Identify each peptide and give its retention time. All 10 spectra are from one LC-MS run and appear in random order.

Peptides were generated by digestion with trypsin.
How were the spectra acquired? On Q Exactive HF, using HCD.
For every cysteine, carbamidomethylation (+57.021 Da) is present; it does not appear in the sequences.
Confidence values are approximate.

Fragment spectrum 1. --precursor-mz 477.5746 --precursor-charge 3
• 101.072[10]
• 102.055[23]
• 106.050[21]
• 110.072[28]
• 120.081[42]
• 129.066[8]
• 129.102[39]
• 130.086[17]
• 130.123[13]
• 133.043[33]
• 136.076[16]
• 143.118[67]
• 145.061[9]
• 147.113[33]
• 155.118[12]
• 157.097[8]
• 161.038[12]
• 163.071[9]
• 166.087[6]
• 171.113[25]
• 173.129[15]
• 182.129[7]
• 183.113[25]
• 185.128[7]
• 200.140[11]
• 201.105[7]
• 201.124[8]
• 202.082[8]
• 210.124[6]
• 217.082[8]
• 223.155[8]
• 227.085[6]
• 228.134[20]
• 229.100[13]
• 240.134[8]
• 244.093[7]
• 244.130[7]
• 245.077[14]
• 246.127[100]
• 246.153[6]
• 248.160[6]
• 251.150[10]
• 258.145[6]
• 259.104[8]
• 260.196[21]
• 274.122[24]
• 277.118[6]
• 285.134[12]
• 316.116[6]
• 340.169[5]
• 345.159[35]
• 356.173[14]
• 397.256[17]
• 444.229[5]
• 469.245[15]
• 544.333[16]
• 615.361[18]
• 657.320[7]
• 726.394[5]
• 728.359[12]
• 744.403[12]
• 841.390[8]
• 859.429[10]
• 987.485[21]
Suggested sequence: CLAVGADEAFHIK, near certain
Explained peaks: 147.113 [y1], 260.196 [y2], 397.256 [y3], 615.361 [y5], 744.403 [y6], 859.429 [y7], 987.485 [y9], 274.122 [b2], 345.159 [b3], 444.229 [b4], 129.102 [y1-H2O], 130.086 [y1-NH3], 726.394 [y6-H2O], 133.043 [a1], 246.127 [a2], 101.072 [int GA-CO], 129.066 [int GA], 143.118 [int AV-CO], 157.097 [int VG], 171.113 [int AV], 185.128 [int LA], 217.082 [int DE-CO], 223.155 [int HI-CO], 228.134 [int AVG], 244.093 [int GAD], 245.077 [int DE], 251.150 [int HI], 285.134 [int FH], 316.116 [int ADE], 356.173 [int AFH], 102.055 [immonium E], 110.072 [immonium H], 120.081 [immonium F]
Elution time: 33.1 minutes

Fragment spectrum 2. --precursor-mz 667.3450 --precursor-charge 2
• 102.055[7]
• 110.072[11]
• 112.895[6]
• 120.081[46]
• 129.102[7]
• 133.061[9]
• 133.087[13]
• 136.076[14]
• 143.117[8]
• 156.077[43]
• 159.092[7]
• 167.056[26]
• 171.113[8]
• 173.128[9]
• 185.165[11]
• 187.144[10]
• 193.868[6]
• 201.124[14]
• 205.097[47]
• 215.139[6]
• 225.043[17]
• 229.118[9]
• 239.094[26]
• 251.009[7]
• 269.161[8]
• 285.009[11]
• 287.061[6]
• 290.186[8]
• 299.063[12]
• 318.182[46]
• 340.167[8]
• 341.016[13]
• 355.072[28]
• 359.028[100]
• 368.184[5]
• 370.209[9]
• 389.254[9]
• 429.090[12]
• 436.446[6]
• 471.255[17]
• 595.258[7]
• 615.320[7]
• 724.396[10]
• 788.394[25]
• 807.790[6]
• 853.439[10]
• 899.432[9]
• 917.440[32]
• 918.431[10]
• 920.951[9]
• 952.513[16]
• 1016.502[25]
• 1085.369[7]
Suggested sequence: FGIVEGLM[+15.9949]TTIH, near certain
Explained peaks: 156.077 [y1], 269.161 [y2], 370.209 [y3], 471.255 [y4], 788.394 [y7], 917.440 [y8], 1016.502 [y9], 205.097 [b2], 318.182 [b3], 724.396 [y7-CH4SO], 853.439 [y8-CH4SO], 899.432 [y8-H2O], 952.513 [y9-CH4SO], 290.186 [a3], 102.055 [immonium E], 110.072 [immonium H], 120.081 [immonium F]
Elution time: 44.8 minutes

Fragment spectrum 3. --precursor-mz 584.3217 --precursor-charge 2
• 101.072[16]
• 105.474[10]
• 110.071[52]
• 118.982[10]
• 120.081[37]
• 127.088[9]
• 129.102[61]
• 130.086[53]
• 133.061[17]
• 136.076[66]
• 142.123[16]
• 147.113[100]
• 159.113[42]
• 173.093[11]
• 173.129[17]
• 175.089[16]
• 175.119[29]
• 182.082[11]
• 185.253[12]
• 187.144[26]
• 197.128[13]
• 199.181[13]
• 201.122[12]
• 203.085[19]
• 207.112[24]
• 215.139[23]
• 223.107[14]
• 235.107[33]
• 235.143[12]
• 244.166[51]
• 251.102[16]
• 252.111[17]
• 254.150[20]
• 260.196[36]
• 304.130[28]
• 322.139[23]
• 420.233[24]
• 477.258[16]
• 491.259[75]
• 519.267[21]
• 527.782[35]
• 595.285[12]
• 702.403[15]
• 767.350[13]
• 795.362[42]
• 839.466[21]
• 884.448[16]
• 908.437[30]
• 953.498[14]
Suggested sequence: ITNHEAELIK, near certain
Explained peaks: 147.113 [y1], 260.196 [y2], 702.403 [y6], 839.466 [y7], 420.233 [y7²⁺], 953.498 [y8], 477.258 [y8²⁺], 527.782 [y9²⁺], 215.139 [b2], 595.285 [b5], 795.362 [b7], 908.437 [b8], 129.102 [y1-H2O], 130.086 [y1-NH3], 519.267 [y9-NH3²⁺], 197.128 [b2-H2O], 187.144 [a2], 252.111 [int NH], 110.071 [immonium H]
Elution time: 18.9 minutes

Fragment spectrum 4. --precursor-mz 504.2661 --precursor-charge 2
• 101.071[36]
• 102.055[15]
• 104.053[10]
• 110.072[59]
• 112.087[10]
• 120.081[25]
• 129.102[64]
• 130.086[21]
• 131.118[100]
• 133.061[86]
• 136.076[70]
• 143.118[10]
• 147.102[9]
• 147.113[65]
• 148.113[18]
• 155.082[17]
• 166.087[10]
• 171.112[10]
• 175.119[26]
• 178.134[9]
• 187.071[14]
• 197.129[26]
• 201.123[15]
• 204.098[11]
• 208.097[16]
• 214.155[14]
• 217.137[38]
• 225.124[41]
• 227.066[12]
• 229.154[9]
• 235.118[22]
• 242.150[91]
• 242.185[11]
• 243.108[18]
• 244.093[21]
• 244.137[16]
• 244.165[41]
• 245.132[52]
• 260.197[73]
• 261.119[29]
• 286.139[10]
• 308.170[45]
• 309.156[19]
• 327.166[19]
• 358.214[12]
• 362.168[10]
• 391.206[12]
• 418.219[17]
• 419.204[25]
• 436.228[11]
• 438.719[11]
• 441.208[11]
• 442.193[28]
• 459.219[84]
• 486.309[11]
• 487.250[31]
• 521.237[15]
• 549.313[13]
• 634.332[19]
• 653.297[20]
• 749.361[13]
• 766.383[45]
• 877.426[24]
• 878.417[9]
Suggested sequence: IQLGHPTQN, near certain
Explained peaks: 133.061 [y1], 261.119 [y2], 362.168 [y3], 459.219 [y4], 653.297 [y6], 766.383 [y7], 242.150 [b2], 549.313 [b5], 243.108 [y2-H2O], 244.093 [y2-NH3], 441.208 [y4-H2O], 442.193 [y4-NH3], 749.361 [y7-NH3], 438.719 [y8-H2O²⁺], 225.124 [b2-NH3], 214.155 [a2], 308.170 [int LGH], 309.156 [int PTQ-H2O], 327.166 [int PTQ], 436.228 [int QLGH], 101.071 [immonium Q], 110.072 [immonium H]
Elution time: 15.7 minutes

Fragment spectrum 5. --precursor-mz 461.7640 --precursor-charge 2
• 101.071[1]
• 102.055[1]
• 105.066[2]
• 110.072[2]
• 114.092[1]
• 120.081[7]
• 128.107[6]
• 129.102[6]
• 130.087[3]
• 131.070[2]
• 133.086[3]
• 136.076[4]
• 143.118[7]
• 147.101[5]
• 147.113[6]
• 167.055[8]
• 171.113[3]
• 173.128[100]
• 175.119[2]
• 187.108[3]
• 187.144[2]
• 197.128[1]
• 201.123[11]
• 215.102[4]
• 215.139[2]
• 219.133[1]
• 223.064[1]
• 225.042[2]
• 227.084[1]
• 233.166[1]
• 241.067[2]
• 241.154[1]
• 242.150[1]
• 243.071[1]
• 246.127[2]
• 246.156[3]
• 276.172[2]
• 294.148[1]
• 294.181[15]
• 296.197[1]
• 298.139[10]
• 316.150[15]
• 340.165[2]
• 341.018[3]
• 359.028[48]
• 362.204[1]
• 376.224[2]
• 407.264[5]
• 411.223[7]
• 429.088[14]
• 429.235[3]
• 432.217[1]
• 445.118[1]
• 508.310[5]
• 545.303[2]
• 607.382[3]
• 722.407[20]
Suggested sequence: SIDVTIFK, near certain
Explained peaks: 147.113 [y1], 294.181 [y2], 407.264 [y3], 508.310 [y4], 607.382 [y5], 722.407 [y6], 201.123 [b2], 316.150 [b3], 129.102 [y1-H2O], 130.087 [y1-NH3], 276.172 [y2-H2O], 298.139 [b3-H2O], 173.128 [a2], 187.108 [int DV-CO], 187.144 [int TI-CO], 197.128 [int TI-H2O], 215.102 [int DV], 215.139 [int TI], 362.204 [int TIF], 429.235 [int IDVT], 120.081 [immonium F]
Elution time: 39.3 minutes

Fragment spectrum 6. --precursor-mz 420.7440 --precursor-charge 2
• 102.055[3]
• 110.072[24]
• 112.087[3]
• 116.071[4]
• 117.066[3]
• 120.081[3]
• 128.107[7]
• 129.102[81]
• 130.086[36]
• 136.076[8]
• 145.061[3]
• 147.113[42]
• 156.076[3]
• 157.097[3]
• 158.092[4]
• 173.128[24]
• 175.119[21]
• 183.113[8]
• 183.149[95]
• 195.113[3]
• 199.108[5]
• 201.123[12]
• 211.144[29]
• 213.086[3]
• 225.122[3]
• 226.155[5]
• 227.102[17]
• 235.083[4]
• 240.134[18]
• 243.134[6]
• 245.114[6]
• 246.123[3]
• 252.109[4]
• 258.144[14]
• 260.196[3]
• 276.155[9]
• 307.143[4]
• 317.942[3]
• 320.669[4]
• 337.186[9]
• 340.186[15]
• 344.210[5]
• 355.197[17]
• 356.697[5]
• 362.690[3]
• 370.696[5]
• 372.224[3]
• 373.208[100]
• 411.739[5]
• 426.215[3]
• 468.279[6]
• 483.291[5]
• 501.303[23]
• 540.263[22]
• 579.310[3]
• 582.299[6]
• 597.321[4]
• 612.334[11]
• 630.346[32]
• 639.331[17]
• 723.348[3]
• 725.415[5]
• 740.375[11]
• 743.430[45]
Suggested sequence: PLEKPEK, near certain
Explained peaks: 147.113 [y1], 276.155 [y2], 373.208 [y3], 501.303 [y4], 630.346 [y5], 743.430 [y6], 211.144 [b2], 340.186 [b3], 468.279 [b4], 129.102 [y1-H2O], 130.086 [y1-NH3], 258.144 [y2-H2O], 355.197 [y3-H2O], 483.291 [y4-H2O], 612.334 [y5-H2O], 725.415 [y6-H2O], 183.149 [a2], 411.739 [p-H2O²⁺], 199.108 [int PE-CO], 225.122 [int LE-H2O], 226.155 [int KP], 227.102 [int PE], 243.134 [int LE], 102.055 [immonium E]
Elution time: 8.5 minutes

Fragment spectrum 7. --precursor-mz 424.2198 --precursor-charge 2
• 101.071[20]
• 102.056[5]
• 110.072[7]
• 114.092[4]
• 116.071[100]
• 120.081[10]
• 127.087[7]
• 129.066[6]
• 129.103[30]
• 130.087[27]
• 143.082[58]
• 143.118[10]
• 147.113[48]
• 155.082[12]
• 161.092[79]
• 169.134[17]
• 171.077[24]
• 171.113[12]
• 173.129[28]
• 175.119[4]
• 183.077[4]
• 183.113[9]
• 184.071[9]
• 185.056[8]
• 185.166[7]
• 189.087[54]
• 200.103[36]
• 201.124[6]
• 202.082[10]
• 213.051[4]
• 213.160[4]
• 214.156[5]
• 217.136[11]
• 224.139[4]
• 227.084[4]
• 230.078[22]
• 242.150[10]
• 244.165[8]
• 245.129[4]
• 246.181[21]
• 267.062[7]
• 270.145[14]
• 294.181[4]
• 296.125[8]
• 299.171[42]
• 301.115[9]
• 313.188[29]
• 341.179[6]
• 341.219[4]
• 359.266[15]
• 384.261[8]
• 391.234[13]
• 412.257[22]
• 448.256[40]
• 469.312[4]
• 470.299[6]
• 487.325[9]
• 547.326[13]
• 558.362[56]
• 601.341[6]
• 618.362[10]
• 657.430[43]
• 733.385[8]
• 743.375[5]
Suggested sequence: NDAVGPFK, near certain
Explained peaks: 147.113 [y1], 294.181 [y2], 391.234 [y3], 448.256 [y4], 547.326 [y5], 618.362 [y6], 733.385 [y7], 230.078 [b2], 301.115 [b3], 129.103 [y1-H2O], 130.087 [y1-NH3], 601.341 [y6-NH3], 213.051 [b2-NH3], 202.082 [a2], 120.081 [immonium F]
Elution time: 20.9 minutes

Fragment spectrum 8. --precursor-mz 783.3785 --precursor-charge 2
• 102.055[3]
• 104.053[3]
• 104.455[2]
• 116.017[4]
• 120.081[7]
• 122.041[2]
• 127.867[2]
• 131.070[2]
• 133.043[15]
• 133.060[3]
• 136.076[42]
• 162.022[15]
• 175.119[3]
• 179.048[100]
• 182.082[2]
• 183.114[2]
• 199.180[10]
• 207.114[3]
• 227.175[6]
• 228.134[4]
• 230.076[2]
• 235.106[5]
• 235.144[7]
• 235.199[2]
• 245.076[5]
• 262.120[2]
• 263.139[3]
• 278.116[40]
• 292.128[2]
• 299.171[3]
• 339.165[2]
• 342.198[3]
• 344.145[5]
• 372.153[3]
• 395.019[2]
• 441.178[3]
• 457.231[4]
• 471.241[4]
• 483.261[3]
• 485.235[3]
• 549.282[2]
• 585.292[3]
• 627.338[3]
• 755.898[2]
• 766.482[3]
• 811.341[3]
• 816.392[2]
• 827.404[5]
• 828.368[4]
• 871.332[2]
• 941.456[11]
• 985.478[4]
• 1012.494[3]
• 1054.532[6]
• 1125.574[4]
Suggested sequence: LIDEVGAENIAYVC, near certain
Explained peaks: 179.048 [y1], 278.116 [y2], 441.178 [y3], 227.175 [b2], 342.198 [b3], 471.241 [b4], 627.338 [b6], 827.404 [b8], 941.456 [b9], 1054.532 [b10], 1125.574 [b11], 199.180 [a2], 207.114 [int AY-CO], 228.134 [int NI], 235.106 [int AY], 235.144 [int YV-CO], 245.076 [int DE], 263.139 [int YV], 299.171 [int NIA], 344.145 [int DEV], 372.153 [int GAEN], 457.231 [int IDEV], 102.055 [immonium E], 133.043 [immonium C(cam)], 136.076 [immonium Y]
Elution time: 45.1 minutes

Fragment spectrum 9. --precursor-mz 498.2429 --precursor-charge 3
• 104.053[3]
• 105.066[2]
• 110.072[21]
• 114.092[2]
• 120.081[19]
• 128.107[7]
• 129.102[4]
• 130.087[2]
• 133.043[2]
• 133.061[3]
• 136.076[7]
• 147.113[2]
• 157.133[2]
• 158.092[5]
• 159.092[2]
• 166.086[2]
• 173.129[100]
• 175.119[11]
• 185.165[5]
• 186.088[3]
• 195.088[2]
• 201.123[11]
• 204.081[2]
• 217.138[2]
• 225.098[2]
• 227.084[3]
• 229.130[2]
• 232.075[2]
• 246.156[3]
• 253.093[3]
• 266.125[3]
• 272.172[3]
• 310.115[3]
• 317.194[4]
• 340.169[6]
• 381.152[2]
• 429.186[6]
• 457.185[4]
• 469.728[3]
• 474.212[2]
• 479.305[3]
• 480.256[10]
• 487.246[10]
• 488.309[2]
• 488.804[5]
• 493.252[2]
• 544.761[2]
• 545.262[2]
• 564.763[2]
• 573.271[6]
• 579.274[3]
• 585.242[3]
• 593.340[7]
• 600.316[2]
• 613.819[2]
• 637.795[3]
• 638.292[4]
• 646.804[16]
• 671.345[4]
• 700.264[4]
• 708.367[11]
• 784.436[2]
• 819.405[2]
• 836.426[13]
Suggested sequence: SIFGDHQDIYAAR, near certain
Explained peaks: 175.119 [y1], 246.156 [y2], 317.194 [y3], 480.256 [y4], 593.340 [y5], 708.367 [y6], 836.426 [y7], 487.246 [y8²⁺], 544.761 [y9²⁺], 573.271 [y10²⁺], 646.804 [y11²⁺], 201.123 [b2], 158.092 [y1-NH3], 229.130 [y2-NH3], 819.405 [y7-NH3], 564.763 [y10-NH3²⁺], 637.795 [y11-H2O²⁺], 638.292 [y11-NH3²⁺], 173.129 [a2], 225.098 [int DH-CO], 253.093 [int DH], 266.125 [int HQ], 310.115 [int GDH], 381.152 [int DHQ], 457.185 [int FGDH], 110.072 [immonium H], 120.081 [immonium F], 136.076 [immonium Y], 545.262 [y9²⁺ M+1]
Elution time: 30.8 minutes

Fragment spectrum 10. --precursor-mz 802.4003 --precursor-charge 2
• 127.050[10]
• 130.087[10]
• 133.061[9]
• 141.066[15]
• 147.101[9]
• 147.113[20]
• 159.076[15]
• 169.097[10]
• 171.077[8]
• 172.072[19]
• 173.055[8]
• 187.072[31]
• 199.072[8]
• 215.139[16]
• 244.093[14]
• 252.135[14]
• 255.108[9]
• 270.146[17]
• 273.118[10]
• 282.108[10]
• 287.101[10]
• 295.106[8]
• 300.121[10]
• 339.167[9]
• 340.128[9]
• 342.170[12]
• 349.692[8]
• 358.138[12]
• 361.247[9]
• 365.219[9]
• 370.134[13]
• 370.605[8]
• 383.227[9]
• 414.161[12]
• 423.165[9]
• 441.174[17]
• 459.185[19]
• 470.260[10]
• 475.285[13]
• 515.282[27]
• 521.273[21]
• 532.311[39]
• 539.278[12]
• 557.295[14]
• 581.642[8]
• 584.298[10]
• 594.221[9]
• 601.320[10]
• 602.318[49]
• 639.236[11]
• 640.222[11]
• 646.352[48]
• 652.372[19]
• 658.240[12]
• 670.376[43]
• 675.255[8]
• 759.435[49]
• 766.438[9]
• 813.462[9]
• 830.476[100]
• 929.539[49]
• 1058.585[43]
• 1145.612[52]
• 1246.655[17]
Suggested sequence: ADGNTSEVALNGGGTLK, near certain
Explained peaks: 147.113 [y1], 361.247 [y3], 475.285 [y5], 532.311 [y6], 646.352 [y7], 759.435 [y8], 830.476 [y9], 929.539 [y10], 1058.585 [y11], 1145.612 [y12], 1246.655 [y13], 187.072 [b2], 244.093 [b3], 358.138 [b4], 459.185 [b5], 675.255 [b7], 130.087 [y1-NH3], 515.282 [y6-NH3], 813.462 [y9-NH3], 521.273 [y11-NH3²⁺], 340.128 [b4-H2O], 441.174 [b5-H2O], 658.240 [b7-NH3], 159.076 [a2], 172.072 [int GN], 173.055 [int DG], 215.139 [int TL], 255.108 [int GNT-H2O], 273.118 [int GNT], 287.101 [int DGN]
Elution time: 23.8 minutes